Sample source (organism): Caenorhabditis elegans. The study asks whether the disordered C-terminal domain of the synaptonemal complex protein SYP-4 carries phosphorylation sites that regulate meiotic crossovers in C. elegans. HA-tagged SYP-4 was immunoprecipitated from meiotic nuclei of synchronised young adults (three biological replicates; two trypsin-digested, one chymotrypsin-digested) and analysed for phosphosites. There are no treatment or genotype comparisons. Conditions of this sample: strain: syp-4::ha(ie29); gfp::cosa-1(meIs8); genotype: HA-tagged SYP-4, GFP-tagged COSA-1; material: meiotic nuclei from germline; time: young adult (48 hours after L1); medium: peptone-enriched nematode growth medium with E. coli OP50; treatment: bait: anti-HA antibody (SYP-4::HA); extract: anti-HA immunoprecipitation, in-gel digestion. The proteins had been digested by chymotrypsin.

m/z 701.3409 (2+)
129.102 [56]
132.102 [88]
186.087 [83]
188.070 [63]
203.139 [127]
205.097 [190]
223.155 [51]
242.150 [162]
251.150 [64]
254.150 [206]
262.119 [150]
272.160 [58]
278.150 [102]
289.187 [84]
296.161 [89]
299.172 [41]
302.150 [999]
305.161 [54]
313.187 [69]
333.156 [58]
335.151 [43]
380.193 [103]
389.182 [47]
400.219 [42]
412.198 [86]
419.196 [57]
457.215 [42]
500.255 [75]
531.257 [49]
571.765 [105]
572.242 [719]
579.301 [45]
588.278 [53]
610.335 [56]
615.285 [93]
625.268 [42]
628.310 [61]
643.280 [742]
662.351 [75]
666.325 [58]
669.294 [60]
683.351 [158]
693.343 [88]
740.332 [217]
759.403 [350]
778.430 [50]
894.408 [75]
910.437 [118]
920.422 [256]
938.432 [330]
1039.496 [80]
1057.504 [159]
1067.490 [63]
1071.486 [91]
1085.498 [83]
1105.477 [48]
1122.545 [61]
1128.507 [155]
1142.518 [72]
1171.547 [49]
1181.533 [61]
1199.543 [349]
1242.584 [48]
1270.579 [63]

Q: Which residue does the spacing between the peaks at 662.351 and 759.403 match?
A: The residue mass of proline (P) is 97.053, which matches the gap of 97.052.

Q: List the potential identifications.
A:
  GERNDAPPTFGGAL 99%

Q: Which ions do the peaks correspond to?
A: y_1 132.102; int(GGA) 186.087; y_2 203.139; int(FG) 205.097; y_3-H2O 242.150; int(FGG) 262.119; int(PPT-H2O) 278.150; int(PPT) 296.161; y_4-H2O 299.172; int(FGGA) 333.156; b_8++ 419.196; b_4 457.215; int(PTFGGA) 531.257; b_11++ 571.765; b_5 572.242; a_6 615.285; b_6-H2O 625.268; b_6 643.280; y_7 662.351; b_7 740.332; y_8 759.403; a_9 910.437; b_9-H2O 920.422; b_9 938.432; a_10 1057.504; b_10-H2O 1067.490; b_10 1085.498; b_11 1142.518; a_12 1171.547; b_12-H2O 1181.533; b_12 1199.543; a_13 1242.584; b_13 1270.579

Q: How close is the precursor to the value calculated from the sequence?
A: The calculated m/z comes out at 701.3415, for an error of -0.9 ppm.

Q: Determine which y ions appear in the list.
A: y1, y2, y7 and y8.

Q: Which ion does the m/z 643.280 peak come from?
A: m/z 643.280: b_6, the first 6 residues (GERNDA), charge 1+.

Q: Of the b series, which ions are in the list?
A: b4, b5, b6, b7, b8, b9, b10, b11, b12 and b13.